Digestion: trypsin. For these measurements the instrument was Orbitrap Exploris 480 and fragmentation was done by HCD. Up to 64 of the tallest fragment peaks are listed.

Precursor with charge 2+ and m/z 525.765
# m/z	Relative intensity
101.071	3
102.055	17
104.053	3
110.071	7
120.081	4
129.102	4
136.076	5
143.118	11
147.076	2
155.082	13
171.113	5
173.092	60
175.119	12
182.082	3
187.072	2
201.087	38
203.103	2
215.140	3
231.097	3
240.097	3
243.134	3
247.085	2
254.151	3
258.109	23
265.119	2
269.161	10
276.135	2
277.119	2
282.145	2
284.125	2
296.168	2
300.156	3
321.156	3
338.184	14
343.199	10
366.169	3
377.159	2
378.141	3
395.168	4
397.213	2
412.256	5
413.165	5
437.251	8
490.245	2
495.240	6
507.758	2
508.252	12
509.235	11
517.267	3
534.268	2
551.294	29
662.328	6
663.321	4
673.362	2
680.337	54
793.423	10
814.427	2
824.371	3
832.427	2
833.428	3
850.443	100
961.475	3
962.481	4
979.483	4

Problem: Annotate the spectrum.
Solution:
102.055  imm E
136.076  imm Y
143.118  int(GL-CO)
171.113  int(GL)
173.092  a2+
175.119  y1+
187.072  int(EG)
201.087  b2+
215.140  int(LE-CO)
240.097  b3-H2O+
243.134  int(LE)
258.109  b3+
282.145  int(EGL-H2O)
300.156  int(EGL)
321.156  y2-NH3+
338.184  y2+
397.213  y6++
437.251  y3+
490.245  y8++
534.268  y4-NH3+
551.294  y4+
662.328  y5-H2O+
680.337  y5+
793.423  y6+
832.427  y7-H2O+
850.443  y7+
961.475  y8-H2O+
979.483  y8+

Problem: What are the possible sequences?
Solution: AEGLENVYR - 99%

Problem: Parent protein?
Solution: Aspartate aminotransferase (SAMN02745219_03141, A0A1M6LFM0, Desulfofundulus thermosubterraneus), residues 257 to 265.